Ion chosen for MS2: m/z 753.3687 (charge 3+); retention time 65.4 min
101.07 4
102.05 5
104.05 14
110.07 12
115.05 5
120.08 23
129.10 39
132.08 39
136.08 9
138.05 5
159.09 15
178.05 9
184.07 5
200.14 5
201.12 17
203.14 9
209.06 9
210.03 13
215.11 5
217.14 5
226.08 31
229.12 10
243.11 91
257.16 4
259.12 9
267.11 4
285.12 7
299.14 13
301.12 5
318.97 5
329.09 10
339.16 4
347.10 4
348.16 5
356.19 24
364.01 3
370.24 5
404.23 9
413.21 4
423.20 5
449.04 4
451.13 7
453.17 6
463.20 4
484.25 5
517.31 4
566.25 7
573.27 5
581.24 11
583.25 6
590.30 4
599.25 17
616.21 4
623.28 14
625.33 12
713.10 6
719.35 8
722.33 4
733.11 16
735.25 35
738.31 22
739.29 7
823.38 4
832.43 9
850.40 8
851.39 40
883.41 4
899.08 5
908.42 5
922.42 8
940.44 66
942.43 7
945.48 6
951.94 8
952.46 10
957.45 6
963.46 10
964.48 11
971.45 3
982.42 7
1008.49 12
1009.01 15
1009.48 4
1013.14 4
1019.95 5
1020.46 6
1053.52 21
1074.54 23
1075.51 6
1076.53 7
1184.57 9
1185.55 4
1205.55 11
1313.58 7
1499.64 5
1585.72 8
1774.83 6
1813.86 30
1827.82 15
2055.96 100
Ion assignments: 203.14 (y2), 625.33 (y6), 883.41 (y8), 940.44 (y9), 1053.52 (y10), 1184.57 (y11), 1774.83 (y15), 951.94 (y17^2), 1008.49 (y18^2), 243.11 (b2), 356.19 (b3), 413.21 (b4), 484.25 (b5), 945.48 (b8), 1074.54 (b9), 1827.82 (b16), 2055.96 (b18), 922.42 (y9-18), 226.08 (b2-17), 339.16 (b3-17), 1076.53 (b19-17^2), 215.11 (a2), 200.14 (internal-AK), 201.12 (internal-ID-28), 229.12 (internal-ID), 257.16 (internal-GAK), 267.11 (internal-EH), 370.24 (internal-IGAK), 404.23 (internal-GAKF), 423.20 (internal-HGID), 463.20 (internal-FWE), 101.07 (imm. Q), 102.05 (imm. E), 104.05 (imm. M), 110.07 (imm. H), 120.08 (imm. F), 159.09 (imm. W)
Match: NQIGAKFWEMIGEEHGIDLA (prob. 99%)
Modified residues: none
Calculated monoisotopic mass: 2257.0838 Da
Error: +0.2 ppm
Stretches of unproven order: N1-Q2, K6-W8, H15-G16, I17-D18, L19-A20

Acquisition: The sample was sourced from Homo sapiens. Recorded for this sample: material: blood plasma; extract: acetonitrile precipitation and HLB solid-phase extraction (peptides). Take into account that no protease digestion was applied to these peptides. MS instrument: Q Exactive.